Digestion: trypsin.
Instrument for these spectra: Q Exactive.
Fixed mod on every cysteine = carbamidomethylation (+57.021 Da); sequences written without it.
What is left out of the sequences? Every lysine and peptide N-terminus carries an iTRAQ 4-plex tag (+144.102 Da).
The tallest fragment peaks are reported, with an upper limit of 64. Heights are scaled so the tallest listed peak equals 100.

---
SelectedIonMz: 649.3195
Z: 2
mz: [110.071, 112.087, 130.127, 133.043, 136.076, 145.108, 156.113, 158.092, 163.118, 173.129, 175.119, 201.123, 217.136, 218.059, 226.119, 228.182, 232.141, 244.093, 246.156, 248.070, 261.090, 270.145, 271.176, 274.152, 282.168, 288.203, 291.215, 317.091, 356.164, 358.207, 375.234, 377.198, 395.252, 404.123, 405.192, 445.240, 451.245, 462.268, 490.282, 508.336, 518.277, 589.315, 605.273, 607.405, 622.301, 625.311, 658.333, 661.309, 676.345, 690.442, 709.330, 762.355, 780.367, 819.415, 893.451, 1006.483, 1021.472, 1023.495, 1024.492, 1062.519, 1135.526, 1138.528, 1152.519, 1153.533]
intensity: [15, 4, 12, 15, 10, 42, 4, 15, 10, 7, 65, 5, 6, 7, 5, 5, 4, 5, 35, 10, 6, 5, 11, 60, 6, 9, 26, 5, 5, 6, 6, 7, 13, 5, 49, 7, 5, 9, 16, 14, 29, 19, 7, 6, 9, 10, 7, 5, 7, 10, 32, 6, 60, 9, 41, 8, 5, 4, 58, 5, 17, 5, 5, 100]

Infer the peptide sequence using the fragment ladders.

At charge 2+, a precursor m/z of 649.3195 gives a neutral mass of 1296.624 Da.

Start at 19.018 (water plus a proton) and follow the y series from the C-terminus:
y1 175.119: +156.101 = R
y2 288.203: +113.084 = L/I
y3 375.234: +87.031 = S
y4 462.268: +87.034 = S
y5 622.301: +160.033 = C(+57.02)
y6 709.330: +87.029 = S
y7 780.367: +71.037 = A
y8 893.451: +113.084 = L/I
y9 1024.492: +131.041 = M
Subtract the last y ion from the whole peptide (MH+): 273.14 = E with the terminal +144.10

In the b series, reading runs from the N-terminus and begins at a proton (1.007):
b1 274.152: +273.145 = E with the terminal +144.10
b2 405.192: +131.040 = M
b3 518.277: +113.085 = L/I
b4 589.315: +71.038 = A
b5 676.345: +87.030 = S

Answer: the peptide is EMLASCSSLR, with calculated mass 1296.629 Da. The masses do not tell L from I, so that choice is not read from the ladders.

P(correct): 99%
Identified fragments:
- 112.087: R-17 immonium
- 133.043: C(cam) immonium
- 145.108: whole tag
- 158.092: y1-17
- 173.129: int SL-28
- 175.119: y1
- 201.123: int SL
- 246.156: a1
- 248.070: int SC
- 271.176: y2-17
- 274.152: b1
- 288.203: y2
- 358.207: y3-17
- 375.234: y3
- 377.198: a2
- 405.192: b2
- 445.240: y4-17
- 462.268: y4
- 490.282: a3
- 518.277: b3
- 589.315: b4
- 605.273: y5-17
- 622.301: y5
- 658.333: b5-18
- 676.345: b5
- 709.330: y6
- 762.355: y7-18
- 780.367: y7
- 893.451: y8
- 1006.483: y9-18
- 1024.492: y9